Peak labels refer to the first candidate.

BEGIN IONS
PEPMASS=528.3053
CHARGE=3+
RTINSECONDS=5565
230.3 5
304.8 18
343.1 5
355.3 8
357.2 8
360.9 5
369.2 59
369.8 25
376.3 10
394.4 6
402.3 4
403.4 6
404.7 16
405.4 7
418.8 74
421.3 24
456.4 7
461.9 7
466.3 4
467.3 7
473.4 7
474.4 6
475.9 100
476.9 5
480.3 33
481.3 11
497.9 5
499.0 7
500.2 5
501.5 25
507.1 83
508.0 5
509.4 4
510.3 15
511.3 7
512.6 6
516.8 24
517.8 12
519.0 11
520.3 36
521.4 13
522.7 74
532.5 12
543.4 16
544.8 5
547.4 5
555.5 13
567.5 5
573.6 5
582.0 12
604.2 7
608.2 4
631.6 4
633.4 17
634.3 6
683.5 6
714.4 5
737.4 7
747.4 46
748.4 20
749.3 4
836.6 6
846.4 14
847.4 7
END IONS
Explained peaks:
- y_3 +VM[Oxidation]R, 421.3
- y_4 +V, 520.3
- y_5 +L, 633.4
- y_6 +N, 747.4
- y_7 +V, 846.4
- b_2 +[TMT6plex]-LH, 480.3
- b_3^2+ +Q, 304.8
- b_4 +E, 737.4
- b_4^2+, 369.2
- b_5 +V, 836.6
- b_5^2+, 418.8
- b_6^2+ +N, 475.9
- b_7^2+ +L, 532.5
- b_8^2+ +V, 582.0
- y_9-H2O^2+, 543.4
- p-H2O^3+, 522.7
- b_2 M+1, 481.3
- y_4 M+1, 521.4
- y_5 M+1, 634.3
- y_6 M+1, 748.4
- y_7 M+1, 847.4
Peptide: [TMT6plex]-LHQEVNLVVM[Oxidation]R (prob. 0.99)
Modifications: a TMT 6/10/11-plex tag on the N-terminus and oxidation on M10
Error: +4.8 ppm
Intensity explained: 59%
Cleavages seen: 7 of 10
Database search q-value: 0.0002
Protein match: T-cell surface glycoprotein CD4 (CD4, P01730)
Protein positions: 308-318
Organism: Homo sapiens
Measured neutral mass: 1581.894 Da

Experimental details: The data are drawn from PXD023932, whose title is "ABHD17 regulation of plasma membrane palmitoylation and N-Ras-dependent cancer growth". Organism: Homo sapiens. Conditions of this sample: strain: OCI-AML3; material: cells. Enzyme used for proteolysis: trypsin. MS2 fragmentation method: CID. MS2 resolution: low (0.5 m/z tolerance).